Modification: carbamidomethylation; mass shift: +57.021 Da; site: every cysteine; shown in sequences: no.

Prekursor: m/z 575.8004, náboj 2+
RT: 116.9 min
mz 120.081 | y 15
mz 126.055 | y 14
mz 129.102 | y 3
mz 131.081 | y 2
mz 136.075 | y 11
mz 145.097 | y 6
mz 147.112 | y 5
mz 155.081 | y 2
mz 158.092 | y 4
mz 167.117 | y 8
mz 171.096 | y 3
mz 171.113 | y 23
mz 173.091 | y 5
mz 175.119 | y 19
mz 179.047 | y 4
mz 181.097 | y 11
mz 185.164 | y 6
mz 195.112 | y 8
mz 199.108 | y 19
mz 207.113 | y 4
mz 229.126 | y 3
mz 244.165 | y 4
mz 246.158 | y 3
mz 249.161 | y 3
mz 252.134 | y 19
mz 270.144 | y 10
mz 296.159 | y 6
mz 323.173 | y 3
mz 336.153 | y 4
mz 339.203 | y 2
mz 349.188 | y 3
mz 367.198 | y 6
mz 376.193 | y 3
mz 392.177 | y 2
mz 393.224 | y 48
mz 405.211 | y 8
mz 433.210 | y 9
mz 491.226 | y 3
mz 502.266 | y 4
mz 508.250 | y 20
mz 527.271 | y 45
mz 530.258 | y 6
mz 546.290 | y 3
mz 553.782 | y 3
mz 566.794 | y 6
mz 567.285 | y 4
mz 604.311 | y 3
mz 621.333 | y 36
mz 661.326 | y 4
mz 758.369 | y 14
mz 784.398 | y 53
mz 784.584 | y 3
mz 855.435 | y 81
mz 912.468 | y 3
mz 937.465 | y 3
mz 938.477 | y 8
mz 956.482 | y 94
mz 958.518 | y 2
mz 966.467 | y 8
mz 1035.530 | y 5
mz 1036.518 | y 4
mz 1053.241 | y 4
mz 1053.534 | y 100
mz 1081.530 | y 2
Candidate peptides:
* PPTAYIDFAR, probability 0.99
Modifications: none
Calculated monoisotopic mass: 1149.5819 Da
Error: +3.8 ppm
Bonds covered: 9 of 9
From protein: Triosephosphate isomerase (TPI1, P60174)
Protein positions: 44-53
Observed mass: 1149.586 Da
Stretches of unproven order: none
Interpreted peaks: 120.081: Imm-F | 136.075: Imm-Y | 145.097: internal-TA-28 | 155.081: internal-TA-18 | 158.092: y1-17 | 167.117: a2 | 171.113: internal-PT-28 | 173.091: internal-TA | 175.119: y1 | 181.097: internal-PT-18 | 195.112: b2 | 199.108: internal-PT | 229.126: y2-17 | 246.158: y2 | 252.134: internal-PTA-18 | 270.144: internal-PTA | 296.159: b3 | 336.153: internal-TAY | 339.203: a4 | 349.188: b4-18 | 367.198: b4 | 376.193: y3-17 | 393.224: y3 | 433.210: internal-PTAY | 491.226: y4-17 | 502.266: a5 | 508.250: y4 | 527.271: y9(2+) | 530.258: b5 | 546.290: internal-PTAYI | 566.794: parent-18(2+) | 567.285: parent-17(2+) | 604.311: y5-17 | 621.333: y5 | 758.369: b7 | 784.398: y6 | 855.435: y7 | 938.477: y8-18 | 956.482: y8 | 1035.530: y9-18 | 1036.518: y9-17 | 1053.534: y9

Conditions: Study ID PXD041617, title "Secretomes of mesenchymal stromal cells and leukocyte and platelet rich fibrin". The sample was obtained from Homo sapiens. Experimental condition: material: L-PRF conditioned medium; extract: conditioned medium, 3 kDa ultrafiltration. The proteins underwent trypsin digestion. Fragmentation: HCD; instrument: LTQ Orbitrap Elite.